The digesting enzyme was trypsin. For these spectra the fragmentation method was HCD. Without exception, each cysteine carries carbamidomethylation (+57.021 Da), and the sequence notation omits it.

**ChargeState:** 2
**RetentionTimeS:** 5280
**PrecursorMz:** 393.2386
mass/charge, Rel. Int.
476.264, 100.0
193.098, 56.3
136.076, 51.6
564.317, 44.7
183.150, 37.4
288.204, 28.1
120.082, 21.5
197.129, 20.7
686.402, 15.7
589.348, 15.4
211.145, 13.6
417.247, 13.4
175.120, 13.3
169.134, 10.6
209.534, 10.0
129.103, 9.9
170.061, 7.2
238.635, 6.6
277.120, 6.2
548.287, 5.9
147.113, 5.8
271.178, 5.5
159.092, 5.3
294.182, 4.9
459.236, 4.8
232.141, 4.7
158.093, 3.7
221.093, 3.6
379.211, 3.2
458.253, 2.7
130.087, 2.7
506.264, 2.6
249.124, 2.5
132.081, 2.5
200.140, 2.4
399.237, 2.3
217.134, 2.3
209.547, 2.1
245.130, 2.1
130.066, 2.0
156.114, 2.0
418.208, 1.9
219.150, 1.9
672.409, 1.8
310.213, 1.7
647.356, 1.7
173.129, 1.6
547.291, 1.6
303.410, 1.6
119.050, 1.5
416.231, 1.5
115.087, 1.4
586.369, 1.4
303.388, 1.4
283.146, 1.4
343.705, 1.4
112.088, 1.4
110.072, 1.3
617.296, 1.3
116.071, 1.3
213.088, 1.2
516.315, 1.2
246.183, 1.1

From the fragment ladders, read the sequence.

The precursor ion at m/z 393.2386 carries charge 2+, so its neutral mass is 784.463 Da.

Here is the y series, read from the C-terminus and starting from water plus a proton (19.018):
y1 175.120: +156.102 = R
y2 232.141: +57.021 = G
y3 379.211: +147.070 = F
y4 476.264: +97.053 = P
y5 589.348: +113.084 = L/I
y6 686.402: +97.054 = P
MH+ minus the last y ion: 99.07 = V

For the b series, read from the N-terminus and start from a proton (1.007):
b2 197.129: +196.122 = a gap, perhaps P + V
b3 310.213: +113.084 = L/I

The match is the peptide VPIPFGR. Its calculated mass is 784.460 Da. The ladders do not distinguish L from I.

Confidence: confident
Marked peaks:
112.088  imm(R-NH3)
120.082  imm(F)
158.093  y1-NH3
169.134  a2
175.120  y1
197.129  b2
232.141  y2
238.635  y4++
310.213  b3
343.705  y6++
379.211  y3
458.253  y4-H2O
459.236  y4-NH3
476.264  y4
589.348  y5
686.402  y6